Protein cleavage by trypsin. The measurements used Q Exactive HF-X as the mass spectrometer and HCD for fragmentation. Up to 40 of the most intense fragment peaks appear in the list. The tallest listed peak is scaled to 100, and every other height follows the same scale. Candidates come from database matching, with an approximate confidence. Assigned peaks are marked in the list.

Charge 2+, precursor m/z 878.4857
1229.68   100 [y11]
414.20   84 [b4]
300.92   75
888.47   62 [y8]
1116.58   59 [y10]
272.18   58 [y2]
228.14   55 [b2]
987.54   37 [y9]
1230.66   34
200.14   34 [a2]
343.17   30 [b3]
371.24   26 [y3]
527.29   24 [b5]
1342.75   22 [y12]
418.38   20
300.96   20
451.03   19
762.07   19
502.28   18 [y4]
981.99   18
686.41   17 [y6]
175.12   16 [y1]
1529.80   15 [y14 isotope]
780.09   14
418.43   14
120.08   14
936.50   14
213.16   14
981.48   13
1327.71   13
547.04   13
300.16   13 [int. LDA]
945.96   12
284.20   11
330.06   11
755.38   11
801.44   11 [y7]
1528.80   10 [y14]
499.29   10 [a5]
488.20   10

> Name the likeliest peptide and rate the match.
NLDAILEVSDALMVPR (near certain)

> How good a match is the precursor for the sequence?
The expected m/z is 878.4691, making the error +18.9 ppm.